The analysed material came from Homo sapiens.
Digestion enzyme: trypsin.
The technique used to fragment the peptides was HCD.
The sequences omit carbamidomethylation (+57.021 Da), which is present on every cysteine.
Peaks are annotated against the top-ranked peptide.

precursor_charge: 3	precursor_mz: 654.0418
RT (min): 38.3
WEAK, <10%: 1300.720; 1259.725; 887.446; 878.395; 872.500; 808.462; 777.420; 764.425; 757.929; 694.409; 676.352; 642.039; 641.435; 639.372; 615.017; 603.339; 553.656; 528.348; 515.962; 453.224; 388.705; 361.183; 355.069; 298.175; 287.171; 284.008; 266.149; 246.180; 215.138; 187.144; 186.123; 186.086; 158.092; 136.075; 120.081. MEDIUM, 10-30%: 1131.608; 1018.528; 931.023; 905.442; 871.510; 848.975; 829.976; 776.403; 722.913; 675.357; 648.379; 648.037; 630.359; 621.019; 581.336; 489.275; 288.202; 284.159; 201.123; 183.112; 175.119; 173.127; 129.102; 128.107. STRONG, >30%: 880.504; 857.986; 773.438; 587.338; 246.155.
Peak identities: y(1) +R at 175.119 | y(2) +A at 246.155 | y(3) +D at 361.183 | y(4) +K at 489.275 | y(5) +W at 675.357 | y(6) +T at 776.403 | y(6)^2 at 388.705 | y(7) +E at 905.442 | y(7)^2 at 453.224 | y(8) +I at 1018.528 | y(9) +I at 1131.608 | y(10) +K at 1259.725 | y(10)^2 at 630.359 | y(11)^2 +K at 694.409 | y(12)^2 +G at 722.913 | y(13)^2 +T at 773.438 | y(14)^2 +L at 829.976 | y(14)^3 at 553.656 | y(15)^2 +T at 880.504 | y(15)^3 at 587.338 | y(16)^2 +T at 931.023 | y(16)^3 at 621.019 | b(2) +VT at 201.123 | b(10)^2 at 528.348 | b(15)^2 at 857.986 | y(1)-NH3 at 158.092 | y(7)-H2O at 887.446 | y(13)-H2O^2 at 764.425 | y(15)-H2O^2 at 871.510 | b(2)-H2O at 183.112 | b(3)-H2O at 284.159 | b(15)-H2O^2 at 848.975 | a(2) at 173.127 | parent-H2O^3 at 648.037 | int. GK at 186.123 | int. TL-CO at 187.144 | int. TL at 215.138 | int. TGK at 287.171
Peptide call: VTTLTGKKIIETWKDAR
Probability: 99%
PTMs: none
Chemical formula: C88H150N24O26
Bond coverage: 16 of 16
Stretches of unproven order: none